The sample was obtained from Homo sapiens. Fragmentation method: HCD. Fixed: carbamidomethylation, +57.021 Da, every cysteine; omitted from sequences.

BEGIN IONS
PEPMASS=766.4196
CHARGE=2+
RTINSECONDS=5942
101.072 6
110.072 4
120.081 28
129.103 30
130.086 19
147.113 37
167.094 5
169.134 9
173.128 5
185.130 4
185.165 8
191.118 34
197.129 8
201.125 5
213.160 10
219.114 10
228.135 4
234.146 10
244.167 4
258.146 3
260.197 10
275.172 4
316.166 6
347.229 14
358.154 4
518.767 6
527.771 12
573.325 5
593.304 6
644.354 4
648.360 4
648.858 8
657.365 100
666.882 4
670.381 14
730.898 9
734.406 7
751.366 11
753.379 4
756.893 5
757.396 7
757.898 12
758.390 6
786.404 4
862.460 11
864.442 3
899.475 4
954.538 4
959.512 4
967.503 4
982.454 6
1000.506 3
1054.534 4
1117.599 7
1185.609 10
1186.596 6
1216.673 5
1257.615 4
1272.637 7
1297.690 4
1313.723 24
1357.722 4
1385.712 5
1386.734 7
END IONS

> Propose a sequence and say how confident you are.
#1 AFPVYRQPPESLK	99%

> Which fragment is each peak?
101.07 = immonium Q, 120.08 = immonium F, 129.10 = y1-H2O, 130.09 = y1-NH3, 147.11 = y1, 169.13 = PV-CO internal, 173.13 = SL-CO internal, 191.12 = a2, 197.13 = PV internal, 201.13 = SL internal, 219.11 = b2, 260.20 = y2, 316.17 = b3, 347.23 = y3, 573.33 = y5, 593.30 = b10++, 644.35 = PVYRQ internal, 648.36 = y11-H2O++, 648.86 = y11-NH3++, 657.37 = y11++, 670.38 = y6, 730.90 = y12++, 734.41 = b6, 757.90 = precursor-NH3++, 862.46 = b7, 954.54 = y8, 959.51 = b8, 1117.60 = y9, 1185.61 = b10, 1216.67 = y10, 1272.64 = b11, 1313.72 = y11, 1357.72 = a12, 1385.71 = b12

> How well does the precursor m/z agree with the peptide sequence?
Referenced to the computed m/z of 766.4170, the error is +3.4 ppm.

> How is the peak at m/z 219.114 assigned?
For m/z 219.114, the assignment is b2: the first 2 residues (AF), charge 1+.